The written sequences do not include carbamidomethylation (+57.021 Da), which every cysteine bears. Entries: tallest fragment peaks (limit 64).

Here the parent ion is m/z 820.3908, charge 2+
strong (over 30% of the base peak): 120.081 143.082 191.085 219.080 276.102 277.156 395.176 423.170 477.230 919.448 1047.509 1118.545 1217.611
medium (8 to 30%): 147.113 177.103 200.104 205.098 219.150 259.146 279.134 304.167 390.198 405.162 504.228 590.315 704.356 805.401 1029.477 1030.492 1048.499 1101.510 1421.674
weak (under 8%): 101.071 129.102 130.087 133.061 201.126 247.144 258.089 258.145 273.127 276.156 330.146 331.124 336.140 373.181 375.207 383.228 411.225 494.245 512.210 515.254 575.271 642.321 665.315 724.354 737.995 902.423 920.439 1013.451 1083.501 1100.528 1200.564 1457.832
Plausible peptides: unidentified
Observed mass: 1638.767 Da

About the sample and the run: Protein cleavage by trypsin. Tandem mass spectra were obtained on Q Exactive HF by means of HCD fragmentation.